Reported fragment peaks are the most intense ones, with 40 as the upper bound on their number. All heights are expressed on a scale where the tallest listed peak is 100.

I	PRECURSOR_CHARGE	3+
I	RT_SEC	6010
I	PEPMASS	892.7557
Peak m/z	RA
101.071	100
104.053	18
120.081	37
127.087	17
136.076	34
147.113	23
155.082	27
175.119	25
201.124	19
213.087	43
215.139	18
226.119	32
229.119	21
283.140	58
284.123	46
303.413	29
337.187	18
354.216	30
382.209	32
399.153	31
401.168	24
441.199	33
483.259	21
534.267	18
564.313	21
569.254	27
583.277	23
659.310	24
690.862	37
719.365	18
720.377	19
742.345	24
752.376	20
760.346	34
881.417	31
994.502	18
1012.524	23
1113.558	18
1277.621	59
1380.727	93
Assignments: immonium Q = 101.071, immonium F = 120.081, y1 = 147.113, b3 = 284.123, b4 = 399.153, internal PDLD = 441.199, y4 = 534.267, internal PDLDQ = 569.254, b6 = 659.310, b7-H2O = 742.345, y6 = 752.376, b7 = 760.346, y7 = 881.417, y8 = 994.502, y11 = 1277.621
Leading candidate: PADDFLTPDLDQAPDALEFANSWK (confidence 90%)
Molecular formula: C121H174N28O41 | Calculated mass: 2675.2391 Da | Precursor mass error: +2.3 ppm | Explained intensity: 42% | Backbone bonds with an ion: 10 of 23 | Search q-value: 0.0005 | Protein's organism: Mus musculus | Cleavage: one end was not made by the enzyme | Residues the ladder does not order: P1-D3, F5-L6, P8-A13, P14-A16, F19-A20, N21-W23

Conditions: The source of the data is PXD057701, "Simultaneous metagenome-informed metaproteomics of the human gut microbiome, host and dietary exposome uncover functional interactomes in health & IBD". Organisms in this study: Homo sapiens and Mus musculus. The enzyme used for digestion was trypsin. Fragmentation = HCD.